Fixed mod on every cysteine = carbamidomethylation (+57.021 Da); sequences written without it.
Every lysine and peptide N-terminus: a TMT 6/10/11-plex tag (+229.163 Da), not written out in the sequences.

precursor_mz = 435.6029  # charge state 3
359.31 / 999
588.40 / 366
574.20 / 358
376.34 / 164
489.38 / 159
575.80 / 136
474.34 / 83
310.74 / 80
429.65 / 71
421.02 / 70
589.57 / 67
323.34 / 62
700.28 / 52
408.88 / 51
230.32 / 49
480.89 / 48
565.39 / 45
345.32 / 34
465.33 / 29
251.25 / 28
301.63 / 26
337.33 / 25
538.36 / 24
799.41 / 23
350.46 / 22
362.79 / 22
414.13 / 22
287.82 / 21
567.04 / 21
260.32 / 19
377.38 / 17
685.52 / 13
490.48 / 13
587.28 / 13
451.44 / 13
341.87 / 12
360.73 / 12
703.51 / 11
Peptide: DRTDVLK
Posterior probability: 0.99
Lower-ranked matches: nothing close
Modifications: only the fixed ones
Calculated monoisotopic mass: 1303.7865 Da
Precursor mass error: +0.2 ppm
Backbone bonds with an ion: 6 of 6
Precursor neutral mass: 1303.787 Da
Order not shown by the fragments: none
What each peak is:
y1: 376.34
y2: 489.38
y3: 588.40
y4: 703.51
y6^2: 480.89
b1: 345.32
b2^2: 251.25
b4^2: 359.31
b5^2: 408.88
b6^2: 465.33
a3: 574.20
y1+i: 377.38
y2+i: 490.48
y3+i: 589.57

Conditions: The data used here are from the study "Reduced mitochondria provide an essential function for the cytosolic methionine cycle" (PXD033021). Species: Paratrimastix pyriformis. Conditions of this sample: material: cells; tmt channels: differential centrifugation subcellular fractions (LOPIT). The protein sample was treated with trypsin for digestion. Instrument: Orbitrap Fusion; fragmentation: CID. Fragment tolerance: 0.5 m/z.